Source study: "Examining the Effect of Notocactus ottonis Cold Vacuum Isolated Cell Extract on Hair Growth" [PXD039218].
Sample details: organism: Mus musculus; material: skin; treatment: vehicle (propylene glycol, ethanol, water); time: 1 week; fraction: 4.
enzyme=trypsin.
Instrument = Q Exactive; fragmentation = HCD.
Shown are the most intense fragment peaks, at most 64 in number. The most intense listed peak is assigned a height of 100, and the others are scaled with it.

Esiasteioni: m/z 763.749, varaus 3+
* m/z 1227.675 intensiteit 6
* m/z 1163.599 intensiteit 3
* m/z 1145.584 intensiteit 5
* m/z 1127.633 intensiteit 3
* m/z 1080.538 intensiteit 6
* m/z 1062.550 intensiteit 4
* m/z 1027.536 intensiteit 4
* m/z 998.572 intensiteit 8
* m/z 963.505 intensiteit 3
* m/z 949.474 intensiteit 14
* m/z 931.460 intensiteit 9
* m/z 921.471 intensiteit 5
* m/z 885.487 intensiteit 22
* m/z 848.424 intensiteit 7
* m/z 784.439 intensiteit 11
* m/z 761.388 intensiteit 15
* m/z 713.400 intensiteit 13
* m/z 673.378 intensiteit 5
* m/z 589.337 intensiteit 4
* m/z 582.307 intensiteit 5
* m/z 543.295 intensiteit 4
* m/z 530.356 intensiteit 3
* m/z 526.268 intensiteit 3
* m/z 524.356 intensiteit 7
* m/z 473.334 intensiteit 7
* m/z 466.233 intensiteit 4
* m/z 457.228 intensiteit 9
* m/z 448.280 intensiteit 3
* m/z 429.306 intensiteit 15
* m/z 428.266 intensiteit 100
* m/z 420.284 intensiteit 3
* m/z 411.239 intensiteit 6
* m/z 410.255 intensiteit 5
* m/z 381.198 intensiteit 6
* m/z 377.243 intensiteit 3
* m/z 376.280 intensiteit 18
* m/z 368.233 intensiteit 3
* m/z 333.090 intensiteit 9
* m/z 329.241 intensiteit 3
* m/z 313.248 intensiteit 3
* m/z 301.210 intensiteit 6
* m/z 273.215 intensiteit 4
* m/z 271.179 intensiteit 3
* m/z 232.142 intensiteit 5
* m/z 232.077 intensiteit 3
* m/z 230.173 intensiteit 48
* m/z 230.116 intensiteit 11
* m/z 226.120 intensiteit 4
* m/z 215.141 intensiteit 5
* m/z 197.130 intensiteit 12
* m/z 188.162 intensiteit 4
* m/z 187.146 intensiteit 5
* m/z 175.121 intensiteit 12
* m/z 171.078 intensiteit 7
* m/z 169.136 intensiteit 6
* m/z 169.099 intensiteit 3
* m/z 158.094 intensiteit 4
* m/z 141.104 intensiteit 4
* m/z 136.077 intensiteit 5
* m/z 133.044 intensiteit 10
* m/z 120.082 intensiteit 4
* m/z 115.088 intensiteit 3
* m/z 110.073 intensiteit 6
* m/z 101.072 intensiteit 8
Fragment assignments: 101.07 is imm(Q), 133.04 is imm(C(cam)), 158.09 is y1-NH3, 169.14 is int. PV-CO, 175.12 is y1, 187.15 is int. TL-CO, 197.13 is int. PV, 215.14 is int. TL, 230.12 is int. TQ, 230.17 is whole tag, 232.08 is int. AC(cam), 232.14 is y2, 333.09 is int. C(cam)GD, 381.20 is b5 2+, 410.26 is y4-H2O, 411.24 is y4-NH3, 428.27 is y4, 429.31 is b2, 466.23 is b7-H2O 2+, 526.27 is y5-NH3, 543.30 is y5, 582.31 is b9 2+, 589.34 is b3, 713.40 is y7, 761.39 is b5, 784.44 is y8, 848.42 is b6, 885.49 is y9, 921.47 is a7, 931.46 is b7-H2O, 949.47 is b7, 998.57 is y10, 1062.55 is b8, 1145.58 is b9-H2O, 1163.60 is b9, 1227.68 is y12
Ranking:
1. K(tmt)AC(cam)GDSTLTQITAGLDPVGR [fairly high]
Calculated mass: 2288.1997 Da
Bonds covered: 15 of 19
From protein: Guanine nucleotide-binding protein G(I)/G(S)/G(T) subunit beta-2 (Gnb2, P62880)
Position in protein: 23-42
Measured neutral mass: 2288.225 Da
Order not fixed by the main ion series: K1-A2, G4-D5, G14-L15, P17-V18